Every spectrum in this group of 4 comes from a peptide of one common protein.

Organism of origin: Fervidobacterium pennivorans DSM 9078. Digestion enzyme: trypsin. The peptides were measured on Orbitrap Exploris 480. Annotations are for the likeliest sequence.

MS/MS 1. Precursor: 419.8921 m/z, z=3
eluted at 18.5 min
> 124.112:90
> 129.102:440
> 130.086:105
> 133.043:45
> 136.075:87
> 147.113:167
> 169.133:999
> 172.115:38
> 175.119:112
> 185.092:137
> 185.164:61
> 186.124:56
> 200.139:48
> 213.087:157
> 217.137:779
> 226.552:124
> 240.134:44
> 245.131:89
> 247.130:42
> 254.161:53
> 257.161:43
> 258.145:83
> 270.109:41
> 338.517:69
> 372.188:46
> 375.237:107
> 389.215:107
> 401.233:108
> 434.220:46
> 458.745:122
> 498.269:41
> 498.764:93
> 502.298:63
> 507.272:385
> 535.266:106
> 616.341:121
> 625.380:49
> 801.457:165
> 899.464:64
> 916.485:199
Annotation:
ion	m/z
a2	217.137
y1-H2O	129.102
y9 2+	507.272
y8	916.485
y1	147.113
y7	801.457
int(PD)	213.087
int(PD-CO)	185.092
y8 2+	458.745
y5	616.341
y7 2+	401.233
y3	389.215
y1-NH3	130.086
y9-NH3 2+	498.764
b2	245.131
y2-NH3	258.145
y9 3+	338.517
y8-NH3	899.464
y4	502.298
int(GK)	186.124
y3-NH3	372.188
y2-H2O	257.161
y9-H2O 2+	498.269
int(PDG)	270.109
Assignment: IMPDGKNINQK (0.99)

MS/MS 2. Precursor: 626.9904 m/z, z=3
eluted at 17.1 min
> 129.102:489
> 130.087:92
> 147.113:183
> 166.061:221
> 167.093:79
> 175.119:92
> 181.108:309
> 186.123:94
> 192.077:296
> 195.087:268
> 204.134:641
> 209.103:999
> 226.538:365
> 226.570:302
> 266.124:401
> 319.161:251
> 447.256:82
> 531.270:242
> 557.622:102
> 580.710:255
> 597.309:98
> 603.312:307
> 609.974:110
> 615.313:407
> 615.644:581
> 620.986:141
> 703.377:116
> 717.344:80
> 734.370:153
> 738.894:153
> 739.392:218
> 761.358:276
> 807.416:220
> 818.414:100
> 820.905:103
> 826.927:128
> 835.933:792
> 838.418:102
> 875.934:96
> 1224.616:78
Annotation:
ion	m/z
b2	209.103
y15 2+	835.933
y2	204.134
y1-H2O	129.102
b3	266.124
a2	181.108
y16 3+	603.312
int(HG)	195.087
y3	319.161
y14 2+	807.416
y13 2+ isotope	739.392
y1	147.113
y13 2+	738.894
precursor-H2O 3+	620.986
y15-H2O 2+	826.927
y12 2+	703.377
b15 2+	838.418
y15 3+	557.622
y2-H2O	186.123
y1-NH3	130.087
y4	447.256
int(HG-CO)	167.093
Assignment: AHGHAVQAFREEVKDGK (0.99)

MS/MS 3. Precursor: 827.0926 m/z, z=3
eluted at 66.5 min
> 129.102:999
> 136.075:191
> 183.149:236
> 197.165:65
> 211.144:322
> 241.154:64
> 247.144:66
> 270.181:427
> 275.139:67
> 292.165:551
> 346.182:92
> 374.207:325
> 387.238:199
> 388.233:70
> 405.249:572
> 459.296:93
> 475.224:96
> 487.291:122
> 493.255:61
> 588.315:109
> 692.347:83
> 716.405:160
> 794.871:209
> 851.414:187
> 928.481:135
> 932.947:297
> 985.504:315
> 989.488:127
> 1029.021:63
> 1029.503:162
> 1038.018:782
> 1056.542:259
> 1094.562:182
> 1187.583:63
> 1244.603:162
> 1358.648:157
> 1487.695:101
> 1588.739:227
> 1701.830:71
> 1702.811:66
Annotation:
ion	m/z
y19 2+	1038.018
b3	405.249
b2	292.165
int(PLY)	374.207
int(LP)	211.144
y9	985.504
y17 2+	932.947
y10	1056.542
int(LP-CO)	183.149
y15	1588.739
y15 2+	794.871
b3-H2O	387.238
imm(Y)	136.075
y16 2+	851.414
y20 2+	1094.562
y12	1244.603
y19-NH3 2+	1029.503
y6	716.405
y13	1358.648
y8	928.481
y18 2+	989.488
int(LPLY)	487.291
y5	588.315
y14	1487.695
y4	475.224
y3	346.182
y19 3+	692.347
y16	1701.830
b2-NH3	275.139
y11	1187.583
y9 2+	493.255
Assignment: YKLPLYITENGMAGPDKLENGR (0.99)

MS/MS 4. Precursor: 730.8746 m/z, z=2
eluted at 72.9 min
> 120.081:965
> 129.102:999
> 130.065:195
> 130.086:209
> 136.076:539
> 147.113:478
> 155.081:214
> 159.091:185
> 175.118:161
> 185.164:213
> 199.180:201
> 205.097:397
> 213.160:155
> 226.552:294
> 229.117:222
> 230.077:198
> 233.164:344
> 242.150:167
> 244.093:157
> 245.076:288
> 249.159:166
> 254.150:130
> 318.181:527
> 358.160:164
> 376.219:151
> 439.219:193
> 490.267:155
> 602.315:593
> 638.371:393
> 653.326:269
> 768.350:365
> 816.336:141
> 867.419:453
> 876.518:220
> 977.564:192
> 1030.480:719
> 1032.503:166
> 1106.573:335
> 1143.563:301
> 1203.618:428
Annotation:
ion	m/z
y1-H2O	129.102
imm(F)	120.081
y8	1030.480
imm(Y)	136.076
b3	318.181
y1	147.113
y7	867.419
b2	205.097
y6	768.350
y9	1143.563
y5	653.326
y1-NH3	130.086
y4	490.267
y3	376.219
Assignment: FGIIYVDYNTQK (0.99)

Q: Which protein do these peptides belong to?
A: Beta-glucosidase (Ferpe_0040, H9U9K9).

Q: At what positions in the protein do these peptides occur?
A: IMPDGKNINQK (86-96), AHGHAVQAFREEVKDGK (200-216), YKLPLYITENGMAGPDKLENGR (341-362), FGIIYVDYNTQK (411-422).

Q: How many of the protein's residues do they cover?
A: 62 of 438 residues, which is 14%.